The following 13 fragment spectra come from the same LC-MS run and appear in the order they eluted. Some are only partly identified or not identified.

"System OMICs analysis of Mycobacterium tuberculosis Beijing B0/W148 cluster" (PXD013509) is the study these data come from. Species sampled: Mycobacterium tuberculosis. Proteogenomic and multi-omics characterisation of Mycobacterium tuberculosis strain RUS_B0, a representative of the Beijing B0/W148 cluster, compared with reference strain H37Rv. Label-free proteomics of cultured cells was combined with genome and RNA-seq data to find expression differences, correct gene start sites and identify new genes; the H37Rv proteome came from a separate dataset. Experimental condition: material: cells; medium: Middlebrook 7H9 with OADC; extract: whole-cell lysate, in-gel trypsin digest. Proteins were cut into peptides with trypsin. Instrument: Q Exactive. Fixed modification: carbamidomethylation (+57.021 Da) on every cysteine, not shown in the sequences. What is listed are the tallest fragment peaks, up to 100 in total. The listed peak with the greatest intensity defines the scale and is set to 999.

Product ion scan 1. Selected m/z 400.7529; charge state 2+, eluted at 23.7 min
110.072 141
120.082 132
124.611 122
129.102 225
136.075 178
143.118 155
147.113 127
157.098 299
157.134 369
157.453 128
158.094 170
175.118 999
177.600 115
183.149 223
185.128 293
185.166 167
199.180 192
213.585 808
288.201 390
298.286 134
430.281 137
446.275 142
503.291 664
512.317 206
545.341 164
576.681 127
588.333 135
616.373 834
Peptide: LAAVTGLR
Reliability: high
Lower-ranked matches: none
Modified residues: none
Calculated monoisotopic mass: 799.4916 Da
Intensity explained: 43%
From protein: p-hydroxybenzoic acid--AMP ligase FadD22 (fadD22, P9WQ61)
Peak labels:
a2 157.13
y1-NH3 158.09
y1 175.12
b2 185.13
y2 288.20
y4 446.28
y5 545.34
y6 616.37

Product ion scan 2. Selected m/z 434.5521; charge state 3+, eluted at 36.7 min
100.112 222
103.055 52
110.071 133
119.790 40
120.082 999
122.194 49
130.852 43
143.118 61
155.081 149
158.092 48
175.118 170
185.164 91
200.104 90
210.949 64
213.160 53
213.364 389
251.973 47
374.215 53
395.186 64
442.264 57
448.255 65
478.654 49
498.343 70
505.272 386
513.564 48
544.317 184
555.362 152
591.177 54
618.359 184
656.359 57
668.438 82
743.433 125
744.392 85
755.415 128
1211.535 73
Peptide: GGFPGMHLGSVSR
Reliability: fairly high
Lower-ranked matches: none
Modified residues: none
Calculated monoisotopic mass: 1300.6346 Da
Intensity explained: 49%
From protein: Universal stress protein Rv1996 (Rv1996, P9WLP1)
Peak labels:
imm(H) 110.07
imm(F) 120.08
internal-PG 155.08
y1-NH3 158.09
y1 175.12
y4 448.26
y5 505.27
y6 618.36
y7 755.42

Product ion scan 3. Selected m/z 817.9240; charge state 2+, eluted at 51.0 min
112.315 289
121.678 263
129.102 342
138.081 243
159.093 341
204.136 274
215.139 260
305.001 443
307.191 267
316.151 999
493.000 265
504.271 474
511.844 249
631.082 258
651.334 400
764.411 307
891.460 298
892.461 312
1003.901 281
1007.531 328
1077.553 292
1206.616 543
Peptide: SDLLEANGAIFTAQGK
Reliability: fairly high
Lower-ranked matches: none
Modified residues: none
Calculated monoisotopic mass: 1633.8312 Da
Intensity explained: 43%
From protein: Malate dehydrogenase (mdh, P9WK13)
Peak labels:
y1-H2O 129.10
y2 204.14
b3 316.15
y5 504.27
y6 651.33
y11 1077.55
y12 1206.62

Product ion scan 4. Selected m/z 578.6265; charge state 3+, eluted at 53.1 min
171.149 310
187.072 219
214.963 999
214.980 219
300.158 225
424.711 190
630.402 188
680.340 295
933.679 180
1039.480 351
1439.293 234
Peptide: GEILNPAMDLPDVHGR
Reliability: fairly high
Lower-ranked matches: none
Modified residues: none
Calculated monoisotopic mass: 1732.8567 Da
Intensity explained: 32%
From protein: Mycothiol S-conjugate amidase (mca, P9WJN1)
Peak labels:
b2 187.07
b3 300.16
y6 680.34
y9 1039.48

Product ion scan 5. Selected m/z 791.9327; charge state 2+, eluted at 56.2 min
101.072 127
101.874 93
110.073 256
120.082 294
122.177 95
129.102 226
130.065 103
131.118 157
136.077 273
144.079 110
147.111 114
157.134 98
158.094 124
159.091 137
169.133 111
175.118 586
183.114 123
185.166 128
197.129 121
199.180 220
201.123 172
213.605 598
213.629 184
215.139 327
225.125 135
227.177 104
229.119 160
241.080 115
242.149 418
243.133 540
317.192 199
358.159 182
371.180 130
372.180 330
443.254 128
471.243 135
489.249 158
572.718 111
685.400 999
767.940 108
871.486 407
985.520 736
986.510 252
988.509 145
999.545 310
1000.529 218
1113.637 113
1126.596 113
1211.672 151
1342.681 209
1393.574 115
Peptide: LEEVLQWPAGTIAR
Reliability: high
Lower-ranked matches: none
Modified residues: none
Calculated monoisotopic mass: 1581.8515 Da
Intensity explained: 40%
Peak labels:
imm(Q) 101.07
y1-NH3 158.09
imm(W) 159.09
y1 175.12
a2 215.14
b2-H2O 225.13
b2 243.13
internal-EEV 358.16
b3 372.18
y4-NH3 443.25
b4 471.24
y7 685.40
y8 871.49
y9 999.55
y11 1211.67

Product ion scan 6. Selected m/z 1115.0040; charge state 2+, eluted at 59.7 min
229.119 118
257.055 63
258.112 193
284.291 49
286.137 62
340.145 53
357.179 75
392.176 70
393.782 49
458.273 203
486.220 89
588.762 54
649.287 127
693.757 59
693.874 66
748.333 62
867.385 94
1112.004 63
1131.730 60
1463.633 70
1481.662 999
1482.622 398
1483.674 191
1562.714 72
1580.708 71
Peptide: AGEVEYVPSSEVDYMDVSPR
Reliability: fairly high
Lower-ranked matches: none
Modified residues: none
Calculated monoisotopic mass: 2227.9943 Da
Intensity explained: 59%
From protein: DNA-directed RNA polymerase subunit beta (rpoB, P9WGY9)
Peak labels:
internal-EV 229.12
b3 258.11
b4 357.18
y4 458.27
b5 486.22
b6 649.29
y13-H2O 1463.63
y13 1481.66
y14-H2O 1562.71
y14 1580.71

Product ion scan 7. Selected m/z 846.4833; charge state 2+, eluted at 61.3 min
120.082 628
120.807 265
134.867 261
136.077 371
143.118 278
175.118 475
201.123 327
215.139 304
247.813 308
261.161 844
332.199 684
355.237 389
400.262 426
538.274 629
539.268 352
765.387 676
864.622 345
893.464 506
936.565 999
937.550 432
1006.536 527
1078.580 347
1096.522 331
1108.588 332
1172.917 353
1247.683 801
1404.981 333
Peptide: LFAIGLALQGAVPHER
Reliability: high
Lower-ranked matches: none
Modified residues: none
Calculated monoisotopic mass: 1690.9519 Da
Intensity explained: 46%
From protein: Oxygen sensor histidine kinase response regulator DevS/DosS (devS, P9WGK3)
Peak labels:
imm(F) 120.08
y1 175.12
b2 261.16
b3 332.20
y4 538.27
y7 765.39
y8 893.46
y9 1006.54
y12 1247.68

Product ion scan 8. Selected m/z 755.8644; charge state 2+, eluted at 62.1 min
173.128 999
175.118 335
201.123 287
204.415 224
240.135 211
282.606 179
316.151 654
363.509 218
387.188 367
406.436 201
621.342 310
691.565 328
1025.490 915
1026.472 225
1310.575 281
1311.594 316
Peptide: TVDAVGTMDEVFAR
Reliability: fairly high
Lower-ranked matches: none
Modified residues: none
Calculated monoisotopic mass: 1509.7133 Da
Intensity explained: 64%
From protein: Adenylate kinase (adk, P9WKF5)
Peak labels:
a2 173.13
y1 175.12
b2 201.12
b3 316.15
b4 387.19
y5 621.34
y9 1025.49

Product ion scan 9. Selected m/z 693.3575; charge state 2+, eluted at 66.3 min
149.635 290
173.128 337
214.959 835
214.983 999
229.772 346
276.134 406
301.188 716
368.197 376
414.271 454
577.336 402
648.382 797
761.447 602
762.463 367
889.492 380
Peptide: EGYFQIAYLGPK
Reliability: fairly high
Lower-ranked matches: none
Modified residues: none
Calculated monoisotopic mass: 1384.7027 Da
Intensity explained: 46%
Peak labels:
internal-FQ 276.13
y3 301.19
y4 414.27
y5 577.34
y6 648.38
y7 761.45

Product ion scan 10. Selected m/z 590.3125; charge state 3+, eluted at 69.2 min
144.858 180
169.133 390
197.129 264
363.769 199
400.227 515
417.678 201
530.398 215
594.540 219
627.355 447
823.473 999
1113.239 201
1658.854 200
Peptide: DGVFADEVIPVNIPQR
Reliability: low
Lower-ranked matches: none
Peak labels:
internal-PV-CO 169.13
internal-PV 197.13
y3 400.23
y5 627.36
y7 823.47

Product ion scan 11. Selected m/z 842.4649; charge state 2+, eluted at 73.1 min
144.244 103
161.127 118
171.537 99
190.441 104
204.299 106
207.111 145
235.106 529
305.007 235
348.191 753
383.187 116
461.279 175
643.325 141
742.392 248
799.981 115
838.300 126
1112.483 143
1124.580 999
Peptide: SFILVPGIDVPFHSR
Reliability: fairly high
Lower-ranked matches: none
Modified residues: none
Calculated monoisotopic mass: 1682.9144 Da
Intensity explained: 73%
Peak labels:
a2 207.11
b2 235.11
b3 348.19
internal-PGID 383.19
b4 461.28
y5 643.33
y6 742.39
y10 1124.58

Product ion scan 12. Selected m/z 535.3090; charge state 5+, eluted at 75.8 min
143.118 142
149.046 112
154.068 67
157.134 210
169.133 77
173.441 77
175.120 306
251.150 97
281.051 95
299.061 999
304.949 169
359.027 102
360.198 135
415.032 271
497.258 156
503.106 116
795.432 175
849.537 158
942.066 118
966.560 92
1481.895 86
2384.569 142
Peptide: IAGRPAAVLLHLGPGLGNGLANLHNAR
Reliability: low
Lower-ranked matches: none
Peak labels:
a2 157.13
y1 175.12
y3 360.20
y4 497.26
y7 795.43
b9 849.54
b21-NH3++ 966.56

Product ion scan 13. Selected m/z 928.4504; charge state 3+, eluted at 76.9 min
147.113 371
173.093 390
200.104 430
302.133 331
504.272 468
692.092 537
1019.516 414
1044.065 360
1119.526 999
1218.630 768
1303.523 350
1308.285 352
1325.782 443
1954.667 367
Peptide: ATEYNNAAEAFAAQLVTAEQSVEDLK
Reliability: low
Lower-ranked matches: none
Peak labels:
y1 147.11
b2 173.09
b3 302.13
y4 504.27
y11 1218.63